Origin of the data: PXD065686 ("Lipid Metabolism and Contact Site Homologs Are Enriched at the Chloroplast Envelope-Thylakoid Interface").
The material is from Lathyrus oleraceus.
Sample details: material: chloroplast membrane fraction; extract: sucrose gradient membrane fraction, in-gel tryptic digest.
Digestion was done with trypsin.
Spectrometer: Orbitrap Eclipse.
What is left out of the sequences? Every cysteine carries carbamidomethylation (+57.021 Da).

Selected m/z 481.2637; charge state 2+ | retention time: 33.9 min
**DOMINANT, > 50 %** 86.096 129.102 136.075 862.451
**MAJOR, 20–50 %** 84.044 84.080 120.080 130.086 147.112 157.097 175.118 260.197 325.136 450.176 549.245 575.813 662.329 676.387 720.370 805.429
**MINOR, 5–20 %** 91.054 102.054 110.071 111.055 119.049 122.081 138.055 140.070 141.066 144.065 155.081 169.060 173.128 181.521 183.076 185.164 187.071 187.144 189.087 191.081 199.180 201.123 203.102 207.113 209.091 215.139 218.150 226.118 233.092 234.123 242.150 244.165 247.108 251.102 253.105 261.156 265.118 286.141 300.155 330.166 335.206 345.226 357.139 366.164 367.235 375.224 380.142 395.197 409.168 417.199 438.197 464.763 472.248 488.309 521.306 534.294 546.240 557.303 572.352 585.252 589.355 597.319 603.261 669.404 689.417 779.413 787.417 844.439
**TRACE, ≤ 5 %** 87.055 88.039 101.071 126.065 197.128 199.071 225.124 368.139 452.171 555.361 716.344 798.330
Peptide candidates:
1. VGESTLDIK (confidence 99%)
Modified residues: none
Chemical formula: C41H72N10O16
Monoisotopic mass: 960.5128 Da
Backbone bonds with an ion: 8 of 8
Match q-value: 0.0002
From protein: Large ribosomal subunit protein uL4c (KIW84_046333, A0A9D4XMU7)
Location: 67-75
Observed mass: 960.513 Da
Residues whose order the peaks leave open: none
Ions assigned: 147.11 y1; 260.20 y2; 375.22 y3; 488.31 y4; 589.36 y5; 676.39 y6; 805.43 y7; 862.45 y8; 157.10 b2; 286.14 b3; 130.09 y1-NH3; 787.42 y7-H2O; 844.44 y8-H2O; 129.10 a2; 330.17 int TLD; 417.20 int STLD; 84.04 immonium E-H2O; 84.08 immonium K-NH3; 86.10 immonium L/I; 88.04 immonium D; 102.05 immonium E
Likely also present: EGLIVCDR [z=2] - 175.12 y1; 187.07 b2; 300.16 b3; 450.18 y3; 549.25 y4; 662.33 y5